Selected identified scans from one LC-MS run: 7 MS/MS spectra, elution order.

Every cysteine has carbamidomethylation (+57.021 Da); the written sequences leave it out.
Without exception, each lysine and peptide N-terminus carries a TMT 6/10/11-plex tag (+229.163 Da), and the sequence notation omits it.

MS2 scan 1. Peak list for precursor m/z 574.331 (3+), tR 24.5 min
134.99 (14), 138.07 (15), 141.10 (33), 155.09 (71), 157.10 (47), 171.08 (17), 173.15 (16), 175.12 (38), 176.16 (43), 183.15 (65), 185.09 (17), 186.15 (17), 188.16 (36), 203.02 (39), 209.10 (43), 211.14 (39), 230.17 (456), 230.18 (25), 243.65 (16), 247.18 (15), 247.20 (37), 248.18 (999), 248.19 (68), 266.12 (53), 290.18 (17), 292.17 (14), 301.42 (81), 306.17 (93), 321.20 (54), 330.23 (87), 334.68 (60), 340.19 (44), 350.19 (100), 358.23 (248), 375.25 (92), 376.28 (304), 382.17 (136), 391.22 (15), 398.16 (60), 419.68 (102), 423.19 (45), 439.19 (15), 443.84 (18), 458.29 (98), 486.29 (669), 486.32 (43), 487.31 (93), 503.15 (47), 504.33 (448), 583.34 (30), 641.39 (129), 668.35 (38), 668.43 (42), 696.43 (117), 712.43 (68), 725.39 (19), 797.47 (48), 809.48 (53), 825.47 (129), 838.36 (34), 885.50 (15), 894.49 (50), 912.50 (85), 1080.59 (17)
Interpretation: QQPLESPAHQK
Chance of being right: 99%
Peak labels:
m/z 157.10: int SP-CO
m/z 183.15: int PL-CO
m/z 185.09: int SP
m/z 209.10: int AH
m/z 211.14: int PL
m/z 230.17: tag ion
m/z 266.12: int HQ
m/z 321.20: y3^2+
m/z 330.23: a1
m/z 340.19: int PLE
m/z 358.23: b1
m/z 376.28: y1
m/z 458.29: a2
m/z 486.29: b2
m/z 486.32: y2-H2O
m/z 487.31: y2-NH3
m/z 504.33: y2
m/z 583.34: b3
m/z 641.39: y3
m/z 668.43: a4
m/z 696.43: b4
m/z 712.43: y4
m/z 797.47: a5
m/z 809.48: y5
m/z 825.47: b5
m/z 894.49: b6-H2O
m/z 912.50: b6
m/z 1080.59: b8

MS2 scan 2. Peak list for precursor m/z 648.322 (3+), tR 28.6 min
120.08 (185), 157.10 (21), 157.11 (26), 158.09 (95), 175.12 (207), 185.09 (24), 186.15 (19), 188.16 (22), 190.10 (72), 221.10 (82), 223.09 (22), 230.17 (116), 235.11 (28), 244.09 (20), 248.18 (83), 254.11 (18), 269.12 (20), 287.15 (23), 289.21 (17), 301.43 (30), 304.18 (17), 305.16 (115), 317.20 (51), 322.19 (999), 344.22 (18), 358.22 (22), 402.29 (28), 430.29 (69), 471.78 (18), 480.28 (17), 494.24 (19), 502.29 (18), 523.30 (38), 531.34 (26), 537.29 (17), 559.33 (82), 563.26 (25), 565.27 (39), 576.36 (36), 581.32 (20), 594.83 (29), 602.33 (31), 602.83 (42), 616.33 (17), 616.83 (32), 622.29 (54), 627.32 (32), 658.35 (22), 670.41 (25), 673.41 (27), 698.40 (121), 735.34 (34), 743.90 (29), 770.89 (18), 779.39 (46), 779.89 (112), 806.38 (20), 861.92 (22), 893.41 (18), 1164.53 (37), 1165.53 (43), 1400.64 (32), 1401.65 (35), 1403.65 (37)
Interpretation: SLERPSSSASM(ox)AGDFR
Chance of being right: 99%
Peak labels:
m/z 120.08: imm(F)
m/z 157.10: int PS-CO
m/z 157.11: y1-H2O
m/z 158.09: y1-NH3
m/z 175.12: y1
m/z 185.09: int PS
m/z 230.17: tag ion
m/z 244.09: int AGD
m/z 289.21: a1
m/z 304.18: y2-H2O
m/z 305.16: y2-NH3
m/z 317.20: b1
m/z 322.19: y2
m/z 358.22: b4^2+
m/z 402.29: a2
m/z 430.29: b2
m/z 494.24: y4
m/z 531.34: a3
m/z 537.29: b8^2+
m/z 559.33: b3
m/z 565.27: y5
m/z 616.33: b10^2+
m/z 698.40: b4-NH3
m/z 735.34: y7-CH4SO
m/z 806.38: y8-CH4SO
m/z 893.41: y9-CH4SO
m/z 1164.53: y12-CH4SO
m/z 1165.53: y12-CH4SO isotope

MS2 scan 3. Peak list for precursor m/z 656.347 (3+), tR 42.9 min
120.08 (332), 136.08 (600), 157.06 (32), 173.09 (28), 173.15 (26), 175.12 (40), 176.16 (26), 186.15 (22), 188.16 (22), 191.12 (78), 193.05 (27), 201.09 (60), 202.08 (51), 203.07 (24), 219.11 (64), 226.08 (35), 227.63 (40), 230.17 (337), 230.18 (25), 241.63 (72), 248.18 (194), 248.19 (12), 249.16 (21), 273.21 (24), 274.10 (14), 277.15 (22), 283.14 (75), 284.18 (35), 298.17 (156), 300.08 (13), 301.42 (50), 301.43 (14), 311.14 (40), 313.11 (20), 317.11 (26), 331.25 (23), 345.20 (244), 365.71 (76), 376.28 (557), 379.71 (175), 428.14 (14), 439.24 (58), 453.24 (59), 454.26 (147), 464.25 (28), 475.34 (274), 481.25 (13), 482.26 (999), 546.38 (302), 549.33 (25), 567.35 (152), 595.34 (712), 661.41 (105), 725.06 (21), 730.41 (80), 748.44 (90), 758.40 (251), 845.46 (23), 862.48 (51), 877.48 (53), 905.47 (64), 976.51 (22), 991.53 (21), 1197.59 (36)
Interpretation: DHLYFAENSDAVK
Chance of being right: 99%
Peak labels:
m/z 120.08: imm(F)
m/z 136.08: imm(Y)
m/z 173.09: int AE-CO
m/z 191.12: int FA-CO
m/z 201.09: int AE
m/z 202.08: int NS
m/z 203.07: int SD
m/z 219.11: int FA
m/z 230.17: tag ion
m/z 241.63: b2^2+
m/z 249.16: int LY-CO
m/z 274.10: int SDA
m/z 277.15: int LY
m/z 283.14: int YF-CO
m/z 298.17: b3^2+
m/z 311.14: int YF
m/z 317.11: int NSD
m/z 345.20: b1
m/z 376.28: y1
m/z 379.71: b4^2+
m/z 453.24: b5^2+
m/z 454.26: a2
m/z 464.25: b2-H2O
m/z 475.34: y2
m/z 482.26: b2
m/z 546.38: y3
m/z 567.35: a3
m/z 595.34: b3
m/z 661.41: y4
m/z 730.41: a4
m/z 748.44: y5
m/z 758.40: b4
m/z 845.46: y6-NH3
m/z 862.48: y6
m/z 877.48: a5
m/z 905.47: b5
m/z 976.51: b6
m/z 991.53: y7

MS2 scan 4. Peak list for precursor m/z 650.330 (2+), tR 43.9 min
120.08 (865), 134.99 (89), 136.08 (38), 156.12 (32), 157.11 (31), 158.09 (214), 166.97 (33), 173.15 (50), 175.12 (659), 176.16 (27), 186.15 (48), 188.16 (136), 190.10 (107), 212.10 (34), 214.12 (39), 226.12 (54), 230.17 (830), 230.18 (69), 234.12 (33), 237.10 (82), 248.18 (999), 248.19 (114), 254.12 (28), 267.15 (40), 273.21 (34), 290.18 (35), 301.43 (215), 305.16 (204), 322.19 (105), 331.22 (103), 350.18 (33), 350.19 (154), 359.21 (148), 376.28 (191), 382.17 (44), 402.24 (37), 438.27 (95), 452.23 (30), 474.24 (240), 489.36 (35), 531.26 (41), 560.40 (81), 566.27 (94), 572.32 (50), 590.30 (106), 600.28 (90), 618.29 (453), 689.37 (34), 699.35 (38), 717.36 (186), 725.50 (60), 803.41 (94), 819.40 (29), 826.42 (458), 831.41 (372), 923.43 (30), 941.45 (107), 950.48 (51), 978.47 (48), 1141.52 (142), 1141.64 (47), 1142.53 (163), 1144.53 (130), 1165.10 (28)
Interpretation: EDGSVNFFR
Chance of being right: 99%
Peak labels:
m/z 120.08: imm(F)
m/z 157.11: y1-H2O
m/z 158.09: y1-NH3
m/z 175.12: y1
m/z 214.12: int VN
m/z 230.17: tag ion
m/z 305.16: y2-NH3
m/z 322.19: y2
m/z 331.22: a1
m/z 359.21: b1
m/z 452.23: y3-NH3
m/z 474.24: b2
m/z 531.26: b3
m/z 566.27: y4-NH3
m/z 590.30: a4
m/z 600.28: b4-H2O
m/z 618.29: b4
m/z 689.37: a5
m/z 699.35: b5-H2O
m/z 717.36: b5
m/z 803.41: a6
m/z 826.42: y7
m/z 831.41: b6
m/z 923.43: y8-H2O
m/z 941.45: y8
m/z 950.48: a7
m/z 978.47: b7

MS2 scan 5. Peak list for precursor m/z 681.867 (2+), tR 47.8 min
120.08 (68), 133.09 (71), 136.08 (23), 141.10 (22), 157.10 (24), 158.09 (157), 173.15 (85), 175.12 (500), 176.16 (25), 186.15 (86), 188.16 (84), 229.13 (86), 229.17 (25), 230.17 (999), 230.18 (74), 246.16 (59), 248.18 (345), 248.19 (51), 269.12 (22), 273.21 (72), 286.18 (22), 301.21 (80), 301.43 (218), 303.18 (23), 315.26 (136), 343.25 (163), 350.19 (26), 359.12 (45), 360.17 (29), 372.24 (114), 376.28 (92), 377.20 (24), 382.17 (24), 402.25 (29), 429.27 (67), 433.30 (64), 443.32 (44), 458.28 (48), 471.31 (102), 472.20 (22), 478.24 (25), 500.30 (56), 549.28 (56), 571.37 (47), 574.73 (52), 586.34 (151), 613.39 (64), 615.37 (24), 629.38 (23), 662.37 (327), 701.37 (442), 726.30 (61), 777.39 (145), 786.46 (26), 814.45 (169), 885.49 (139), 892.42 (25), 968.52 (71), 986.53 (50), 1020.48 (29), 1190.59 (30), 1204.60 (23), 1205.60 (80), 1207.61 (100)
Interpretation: LQDDLATMAR
Chance of being right: 99%
Peak labels:
m/z 158.09: y1-NH3
m/z 175.12: y1
m/z 229.13: y2-NH3
m/z 230.17: tag ion
m/z 246.16: y2
m/z 286.18: int LAT
m/z 315.26: a1
m/z 343.25: b1
m/z 359.12: int QDD
m/z 360.17: y3-NH3
m/z 377.20: y3
m/z 443.32: a2
m/z 471.31: b2
m/z 472.20: int QDDL
m/z 478.24: y4
m/z 549.28: y5
m/z 586.34: b3
m/z 662.37: y6
m/z 701.37: b4
m/z 777.39: y7
m/z 786.46: a5
m/z 814.45: b5
m/z 885.49: b6
m/z 892.42: y8
m/z 968.52: b7-H2O
m/z 986.53: b7
m/z 1020.48: y9

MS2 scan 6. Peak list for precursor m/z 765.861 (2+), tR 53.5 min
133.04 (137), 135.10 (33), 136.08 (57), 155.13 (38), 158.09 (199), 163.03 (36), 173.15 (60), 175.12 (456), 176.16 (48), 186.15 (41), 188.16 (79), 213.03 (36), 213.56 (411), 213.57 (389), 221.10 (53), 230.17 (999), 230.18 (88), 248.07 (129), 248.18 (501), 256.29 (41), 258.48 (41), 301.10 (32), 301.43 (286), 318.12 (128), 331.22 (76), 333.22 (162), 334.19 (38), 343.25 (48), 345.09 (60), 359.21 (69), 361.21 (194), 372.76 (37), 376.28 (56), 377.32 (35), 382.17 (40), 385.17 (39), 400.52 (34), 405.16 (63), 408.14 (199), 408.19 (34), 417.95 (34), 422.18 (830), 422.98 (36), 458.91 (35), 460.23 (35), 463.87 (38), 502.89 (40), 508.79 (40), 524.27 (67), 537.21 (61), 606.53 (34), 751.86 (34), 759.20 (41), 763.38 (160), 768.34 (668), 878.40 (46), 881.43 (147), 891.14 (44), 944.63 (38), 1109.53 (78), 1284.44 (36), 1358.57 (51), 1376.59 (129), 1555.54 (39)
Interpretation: MYEDLLDSCR
Chance of being right: 99%
Peak labels:
m/z 133.04: imm(C(cam))
m/z 136.08: imm(Y)
m/z 158.09: y1-NH3
m/z 175.12: y1
m/z 230.17: tag ion
m/z 248.07: int SC
m/z 318.12: y2-NH3
m/z 333.22: a1
m/z 361.21: b1
m/z 405.16: y3-NH3
m/z 408.14: int YED
m/z 422.18: y3
m/z 524.27: b2
m/z 537.21: y4
m/z 763.38: y6
m/z 768.34: b4
m/z 878.40: y7
m/z 881.43: b5
m/z 1109.53: b7

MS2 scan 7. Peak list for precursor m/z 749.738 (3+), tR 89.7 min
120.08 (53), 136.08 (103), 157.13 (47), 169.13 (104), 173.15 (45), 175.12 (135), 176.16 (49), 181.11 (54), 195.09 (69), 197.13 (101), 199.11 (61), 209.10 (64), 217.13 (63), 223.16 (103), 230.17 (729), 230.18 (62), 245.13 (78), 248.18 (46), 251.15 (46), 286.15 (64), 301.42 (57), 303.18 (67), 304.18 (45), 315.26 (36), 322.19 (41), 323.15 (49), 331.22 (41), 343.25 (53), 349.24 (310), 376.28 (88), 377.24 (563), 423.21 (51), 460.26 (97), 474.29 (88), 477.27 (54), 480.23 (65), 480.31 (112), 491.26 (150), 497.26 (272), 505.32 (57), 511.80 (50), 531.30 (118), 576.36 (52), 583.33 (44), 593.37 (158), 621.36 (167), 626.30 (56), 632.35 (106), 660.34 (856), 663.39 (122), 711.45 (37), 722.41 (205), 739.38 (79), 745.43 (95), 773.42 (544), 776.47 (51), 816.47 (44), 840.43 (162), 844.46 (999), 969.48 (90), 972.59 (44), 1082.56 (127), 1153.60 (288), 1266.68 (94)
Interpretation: TEAEIAHIALETLEGHQR
Chance of being right: 99%
Peak labels:
m/z 175.12: y1
m/z 181.11: int AH-CO
m/z 195.09: int GH
m/z 209.10: int AH
m/z 223.16: int HI-CO
m/z 230.17: tag ion
m/z 251.15: int HI
m/z 286.15: y2-NH3
m/z 303.18: y2
m/z 322.19: int IAH
m/z 323.15: int GHQ
m/z 331.22: b1
m/z 423.21: y3-NH3
m/z 460.26: b2
m/z 480.23: y4-NH3
m/z 491.26: b7^2+
m/z 497.26: y4
m/z 531.30: b3
m/z 583.33: b9^2+
m/z 626.30: y5
m/z 632.35: a4
m/z 660.34: b4
m/z 739.38: y6
m/z 745.43: a5
m/z 773.42: b5
m/z 816.47: a6
m/z 840.43: y7
m/z 844.46: b6
m/z 969.48: y8
m/z 1082.56: y9
m/z 1153.60: y10
m/z 1266.68: y11

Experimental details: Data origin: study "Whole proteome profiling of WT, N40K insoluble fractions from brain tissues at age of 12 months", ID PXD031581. In terms of species, the sample is from Mus musculus. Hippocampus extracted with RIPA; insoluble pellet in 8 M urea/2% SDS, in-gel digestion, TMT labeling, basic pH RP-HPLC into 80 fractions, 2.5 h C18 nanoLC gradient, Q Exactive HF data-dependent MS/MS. The sample: run type: fraction series; material: hippocampus; time: 12 months of age; extract: RIPA-insoluble fraction (8 M urea, 2% SDS); tmt mix: wild type and N40K transgenic; fraction: 36. Cleaved with trypsin. Instrument used: Q Exactive HF. Fragmentation used: HCD.